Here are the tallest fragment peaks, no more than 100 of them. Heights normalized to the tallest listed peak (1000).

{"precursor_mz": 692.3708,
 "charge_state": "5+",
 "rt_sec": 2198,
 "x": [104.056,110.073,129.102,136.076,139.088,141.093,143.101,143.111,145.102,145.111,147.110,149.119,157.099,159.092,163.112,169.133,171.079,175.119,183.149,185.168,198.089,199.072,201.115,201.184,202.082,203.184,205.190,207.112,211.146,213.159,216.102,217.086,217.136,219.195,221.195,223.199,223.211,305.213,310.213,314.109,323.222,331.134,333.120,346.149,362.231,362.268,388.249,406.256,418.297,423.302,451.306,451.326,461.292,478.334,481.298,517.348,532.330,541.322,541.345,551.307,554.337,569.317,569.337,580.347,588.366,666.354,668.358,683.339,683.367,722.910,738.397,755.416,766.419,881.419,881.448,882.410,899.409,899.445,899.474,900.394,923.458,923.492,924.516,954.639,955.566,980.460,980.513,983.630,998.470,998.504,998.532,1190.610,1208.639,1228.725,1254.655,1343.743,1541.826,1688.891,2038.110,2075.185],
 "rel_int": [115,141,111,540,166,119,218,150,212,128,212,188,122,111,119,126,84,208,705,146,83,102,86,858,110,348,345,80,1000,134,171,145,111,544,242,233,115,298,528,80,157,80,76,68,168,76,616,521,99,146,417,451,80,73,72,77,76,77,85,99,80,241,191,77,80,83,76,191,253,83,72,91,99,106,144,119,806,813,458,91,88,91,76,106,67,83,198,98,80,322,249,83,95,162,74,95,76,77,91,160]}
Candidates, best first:
* [+304.2054]-TYNTDVPLVLMNSFNTDEDTK[+304.2054]K[+304.2054] | 90%
Mods: an iTRAQ 8-plex tag on the N-terminus, an iTRAQ 8-plex tag on K21 and an iTRAQ 8-plex tag on K22 | Formula: C131[13C]21H245N36[15N]3O49S | Calculated monoisotopic mass: 3456.8215 Da | Error: -1.1 ppm | Cleavages seen: 10 of 21 | Source protein: UTP--glucose-1-phosphate uridylyltransferase (UGP2, A0ABI7VS35) | Organism: Felis catus | Neutral mass: 3456.818 Da | Order not shown by the fragments: T4-D5, P7-L8, V9-N15, E18-K21
Ions assigned: 451.326: y1, 1228.725: y5, 1343.743: y6, 722.910: y7^2, 406.256: b1, 569.317: b2, 683.367: b3, 899.445: b5, 998.504: b6, 1208.639: b8, 541.345: y4-H2O^2, 1541.826: y8-NH3, 1688.891: y9-NH3, 551.307: b2-H2O, 881.419: b5-H2O, 882.410: b5-NH3, 980.513: b6-H2O, 1190.610: b8-H2O, 541.322: a2, 310.213: internal VPL, 333.120: internal MNS, 554.337: internal PLVLM, 104.056: M immonium, 136.076: Y immonium, 305.213: cleaved tag

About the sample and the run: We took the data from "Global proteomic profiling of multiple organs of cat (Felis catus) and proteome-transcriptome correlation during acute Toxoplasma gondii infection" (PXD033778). Organism(s): Felis catus. Sample conditions: time: 7 days post-infection. Proteolysis: trypsin. Spectrometer: TripleTOF 5600.